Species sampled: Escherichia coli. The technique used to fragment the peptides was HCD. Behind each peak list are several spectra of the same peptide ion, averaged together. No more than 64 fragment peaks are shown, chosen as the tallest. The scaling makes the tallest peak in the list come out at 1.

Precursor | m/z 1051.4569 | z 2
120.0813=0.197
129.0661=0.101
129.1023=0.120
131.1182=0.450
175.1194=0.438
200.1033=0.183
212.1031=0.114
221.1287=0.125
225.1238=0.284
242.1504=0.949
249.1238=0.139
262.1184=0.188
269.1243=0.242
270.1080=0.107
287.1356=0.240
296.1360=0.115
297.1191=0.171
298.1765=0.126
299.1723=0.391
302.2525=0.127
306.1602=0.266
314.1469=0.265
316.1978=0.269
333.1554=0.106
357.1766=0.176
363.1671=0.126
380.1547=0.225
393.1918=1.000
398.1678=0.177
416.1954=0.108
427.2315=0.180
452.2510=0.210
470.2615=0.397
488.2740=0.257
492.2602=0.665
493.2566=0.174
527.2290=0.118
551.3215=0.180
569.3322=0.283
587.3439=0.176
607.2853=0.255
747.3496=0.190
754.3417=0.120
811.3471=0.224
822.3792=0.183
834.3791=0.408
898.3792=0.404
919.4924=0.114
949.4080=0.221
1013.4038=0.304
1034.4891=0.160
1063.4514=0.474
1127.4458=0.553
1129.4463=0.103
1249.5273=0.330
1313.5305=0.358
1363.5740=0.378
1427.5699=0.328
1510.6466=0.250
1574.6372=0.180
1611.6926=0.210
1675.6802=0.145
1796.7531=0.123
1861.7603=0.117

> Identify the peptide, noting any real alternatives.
{"LQGQTFNWNDSGM[Oxidation]DVSMR": "99%"}

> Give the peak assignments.
120.0813 is F immonium | 175.1194 is y1 | 221.1287 is int(TF-CO) | 225.1238 is b2-NH3 | 242.1504 is b2 | 249.1238 is int(TF) | 262.1184 is int(FN) | 269.1243 is int(GQT-H2O) | 287.1356 is int(GQT) | 299.1723 is b3 | 306.1602 is y2 | 314.1469 is int(QGQ) | 363.1671 is int(TFN) | 393.1918 is y3 | 427.2315 is b4 | 492.2602 is y4 | 493.2566 is y4 M+1 | 607.2853 is y5 | 747.3496 is y7-CH4SO | 811.3471 is y7 | 834.3791 is y8-CH4SO | 898.3792 is y8 | 949.4080 is y9-CH4SO | 1013.4038 is y9 | 1063.4514 is y10-CH4SO | 1127.4458 is y10 | 1249.5273 is y11-CH4SO | 1313.5305 is y11 | 1363.5740 is y12-CH4SO | 1427.5699 is y12 | 1510.6466 is y13-CH4SO | 1574.6372 is y13 | 1611.6926 is y14-CH4SO | 1675.6802 is y14 | 1796.7531 is b16

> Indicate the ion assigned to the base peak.
m/z 393.1918, ion y3, the last 3 residues (SMR), charge 1+.